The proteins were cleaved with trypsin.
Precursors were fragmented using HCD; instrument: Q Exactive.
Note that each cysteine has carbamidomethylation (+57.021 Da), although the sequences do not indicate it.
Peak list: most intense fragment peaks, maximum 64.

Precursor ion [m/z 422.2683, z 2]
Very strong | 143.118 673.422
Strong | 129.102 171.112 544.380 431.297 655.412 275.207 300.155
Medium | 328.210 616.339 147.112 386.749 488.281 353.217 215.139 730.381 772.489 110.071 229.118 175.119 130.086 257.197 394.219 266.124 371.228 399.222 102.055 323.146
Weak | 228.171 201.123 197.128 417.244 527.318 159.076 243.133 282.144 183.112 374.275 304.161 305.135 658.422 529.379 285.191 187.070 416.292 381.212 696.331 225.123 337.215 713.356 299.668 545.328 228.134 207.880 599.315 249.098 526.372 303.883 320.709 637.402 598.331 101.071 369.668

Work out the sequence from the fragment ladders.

A neutral mass of 842.522 Da follows from the precursor at m/z 422.2683 with charge 2+.

y ladder as read from the C-terminus, with water plus a proton (19.018) as the base:
y1 147.112: +128.094 = K
y2 275.207: +128.095 = K
y3 374.275: +99.068 = V
y4 431.297: +57.022 = G
y5 544.380: +113.083 = L/I
y6 673.422: +129.042 = E
y7 772.489: +99.067 = V
MH+ minus the last y ion: 71.04 = A

The b ions, taken from the N-terminus, build up from a proton (1.007):
b2 171.112: +170.105 = a gap (could be A + V, or G + L/I, in either order)
b3 300.155: +129.043 = E

Match = AVEIGVKK, mass (calc.) = 842.523 Da. The steps do not tell L from I, so the letters chosen there are not shown by the ladders.

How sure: very high, 99%
Peak identities:
- 147.112: y1
- 275.207: y2
- 374.275: y3
- 431.297: y4
- 544.380: y5
- 673.422: y6
- 337.215: y6^2
- 772.489: y7
- 386.749: y7^2
- 171.112: b2
- 300.155: b3
- 129.102: y1-H2O
- 130.086: y1-NH3
- 257.197: y2-H2O
- 655.412: y6-H2O
- 328.210: y6-H2O^2
- 282.144: b3-H2O
- 143.118: a2
- 201.123: VE-CO internal
- 215.139: EI-CO internal
- 225.123: EI-H2O internal
- 228.171: VK internal
- 229.118: VE internal
- 243.133: EI internal
- 285.191: GVK internal
- 399.222: VEIG internal
- 102.055: imm E